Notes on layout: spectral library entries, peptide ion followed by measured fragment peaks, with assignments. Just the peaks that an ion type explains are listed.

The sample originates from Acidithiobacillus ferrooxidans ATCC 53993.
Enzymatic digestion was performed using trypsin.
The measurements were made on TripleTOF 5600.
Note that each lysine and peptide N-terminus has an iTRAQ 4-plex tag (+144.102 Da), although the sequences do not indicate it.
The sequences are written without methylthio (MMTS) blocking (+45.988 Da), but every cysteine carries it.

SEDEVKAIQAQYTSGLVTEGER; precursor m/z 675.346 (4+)
136.0774 32 imm. Y
361.1844 40 b2
476.2088 32 b3
490.2307 21 y4
574.2443 19 y5-NH3
591.2783 100 y5
605.2496 37 b4
690.3465 78 y6
803.4303 24 y7
860.4359 52 y8
929.4804 19 y9-H2O
947.4702 62 y9
976.5197 50 b6
1047.5518 18 b7
1160.6410 23 b8
1211.6053 25 y11
1288.6859 60 b9
1359.7367 29 b10
1487.8035 42 b11
Confidence: high, 99%